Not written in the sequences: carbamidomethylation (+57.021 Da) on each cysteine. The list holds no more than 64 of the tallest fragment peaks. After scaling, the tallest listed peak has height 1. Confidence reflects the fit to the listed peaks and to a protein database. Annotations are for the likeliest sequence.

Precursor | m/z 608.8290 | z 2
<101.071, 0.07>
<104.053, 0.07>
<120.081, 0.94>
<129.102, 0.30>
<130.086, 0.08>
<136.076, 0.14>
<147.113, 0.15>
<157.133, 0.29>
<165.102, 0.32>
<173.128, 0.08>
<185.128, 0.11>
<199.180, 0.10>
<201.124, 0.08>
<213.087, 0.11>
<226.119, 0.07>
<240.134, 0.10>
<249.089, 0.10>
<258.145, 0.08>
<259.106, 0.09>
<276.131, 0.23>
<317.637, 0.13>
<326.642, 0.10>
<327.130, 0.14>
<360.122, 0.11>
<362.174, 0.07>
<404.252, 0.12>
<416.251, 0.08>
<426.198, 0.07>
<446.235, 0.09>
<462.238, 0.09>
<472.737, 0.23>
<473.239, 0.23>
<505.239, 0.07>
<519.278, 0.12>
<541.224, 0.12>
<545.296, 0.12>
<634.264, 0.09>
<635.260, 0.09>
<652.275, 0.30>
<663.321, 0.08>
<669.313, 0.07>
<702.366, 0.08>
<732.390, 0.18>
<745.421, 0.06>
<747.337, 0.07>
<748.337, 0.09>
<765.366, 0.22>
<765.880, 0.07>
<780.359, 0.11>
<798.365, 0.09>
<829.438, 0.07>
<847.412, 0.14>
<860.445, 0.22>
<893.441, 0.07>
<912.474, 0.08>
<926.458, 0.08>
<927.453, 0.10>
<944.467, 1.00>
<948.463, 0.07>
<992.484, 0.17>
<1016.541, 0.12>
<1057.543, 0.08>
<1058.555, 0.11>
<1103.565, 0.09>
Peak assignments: 147.11 = y1; 745.42 = y7; 860.45 = y8; 1016.54 = y10; 1103.57 = y11; 201.12 = b2; 258.15 = b3; 129.10 = y1-H2O; 130.09 = y1-NH3; 240.13 = b3-H2O; 173.13 = a2
Top candidate: LSGVDLNGNLSK (prob. 0.90)
Formula: C51H89N15O19; Source protein: TonB-dependent receptor (DWX27_13970, A0AAQ0LLX3); Position in protein: 953-964; Organism: Bacteroides intestinalis; Precursor neutral mass: 1215.643 Da
Likely co-fragmented peptide: FQQTM(+15.99)ILPDNVDKEK, 3+, precursor 607.97. Ions: 404.25 = y3; 505.24 = b4; 519.28 = y4; 652.28 = b5; 732.39 = y6; 765.37 = b6; 847.41 = y7; 944.47 = y8

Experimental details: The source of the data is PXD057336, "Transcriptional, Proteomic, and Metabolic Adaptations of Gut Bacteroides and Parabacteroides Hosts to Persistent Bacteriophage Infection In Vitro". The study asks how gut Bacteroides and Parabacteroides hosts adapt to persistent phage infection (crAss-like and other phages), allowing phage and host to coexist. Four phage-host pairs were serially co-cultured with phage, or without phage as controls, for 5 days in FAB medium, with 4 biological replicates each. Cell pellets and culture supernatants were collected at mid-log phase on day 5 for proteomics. The protease used was trypsin. Recorded with HCD fragmentation (instrument: Orbitrap Exploris 480).